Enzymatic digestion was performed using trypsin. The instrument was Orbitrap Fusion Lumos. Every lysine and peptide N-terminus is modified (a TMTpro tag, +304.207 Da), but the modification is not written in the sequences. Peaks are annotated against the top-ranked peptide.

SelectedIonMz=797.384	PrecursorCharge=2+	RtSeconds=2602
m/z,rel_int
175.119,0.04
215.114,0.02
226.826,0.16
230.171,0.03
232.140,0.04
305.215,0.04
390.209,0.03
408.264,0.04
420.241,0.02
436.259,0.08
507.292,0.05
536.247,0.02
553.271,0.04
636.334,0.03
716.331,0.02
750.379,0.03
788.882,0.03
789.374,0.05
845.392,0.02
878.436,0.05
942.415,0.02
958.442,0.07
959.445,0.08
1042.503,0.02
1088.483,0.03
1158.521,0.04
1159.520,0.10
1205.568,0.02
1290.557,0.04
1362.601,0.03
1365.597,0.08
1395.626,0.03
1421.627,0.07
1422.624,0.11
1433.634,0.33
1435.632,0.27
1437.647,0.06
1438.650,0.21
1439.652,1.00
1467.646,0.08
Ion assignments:
- 175.119: y1 +R
- 232.140: y2 +G
- 390.209: y4 +GT
- 553.271: y5 +Y
- 716.331: y6 +Y
- 958.442: y8 +NQ
- 1158.521: y10 +AE
- 436.259: b1 +M
- 507.292: b2 +A
- 636.334: b3 +E
- 750.379: b4 +N
- 878.436: b5 +Q
- 215.114: y2-NH3
- 536.247: y5-NH3
- 408.264: a1
- 305.215: whole tag
- 959.445: y8 isotope
Peptide: MAENQYYGTGR
Match probability: 99%
Modified residues: only the fixed ones; Molecular formula: C62[13C]7H105N17[15N]2O22S; Cleavages seen: 9 of 10; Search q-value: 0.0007; Precursor neutral mass: 1592.753 Da; Residues whose order the peaks leave open: G8-T9